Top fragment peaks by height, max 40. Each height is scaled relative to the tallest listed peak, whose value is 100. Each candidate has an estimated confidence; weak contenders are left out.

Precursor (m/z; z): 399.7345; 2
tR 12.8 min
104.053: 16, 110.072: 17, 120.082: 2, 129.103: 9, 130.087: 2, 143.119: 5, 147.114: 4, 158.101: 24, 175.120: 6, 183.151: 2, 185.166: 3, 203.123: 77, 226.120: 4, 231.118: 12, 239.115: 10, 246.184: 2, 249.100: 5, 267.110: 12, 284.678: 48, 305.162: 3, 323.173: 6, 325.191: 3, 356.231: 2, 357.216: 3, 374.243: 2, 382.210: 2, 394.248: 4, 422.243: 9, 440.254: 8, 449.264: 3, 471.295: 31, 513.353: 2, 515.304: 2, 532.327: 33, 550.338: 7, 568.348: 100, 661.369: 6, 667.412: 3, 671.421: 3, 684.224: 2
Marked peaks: 104.053: imm M | 129.103: y(1)-H2O | 130.087: y(1)-NH3 | 147.114: y(1) | 203.123: a(2) | 226.120: internal-PQ | 231.118: b(2) | 246.184: y(2) | 284.678: y(5)(2+) | 323.173: internal-PPQ | 325.191: internal-PQV | 356.231: y(3)-H2O | 357.216: y(3)-NH3 | 374.243: y(3) | 422.243: internal-VPPQ | 471.295: y(4) | 568.348: y(5) | 667.412: y(6)
Best match: MVPPQVK
Estimated confidence: 99%
Modifications: none | Chemical formula: C36H63N9O9S | Error: +9.4 ppm | Bonds covered: 6 of 6 | Precursor neutral mass: 797.454 Da | Specificity: one end was not made by the enzyme

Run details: Species sampled: Desulfofundulus sp. TPOSR. Conditions of this sample: strain: TPOSR (DSM 110707); genome: GCF_011393055.1; material: cells; treatment: methanol (20 mM) as electron donor; time: mid-exponential phase. The peptides result from digestion with trypsin. Spectra from Orbitrap Exploris 480, fragmentation method HCD.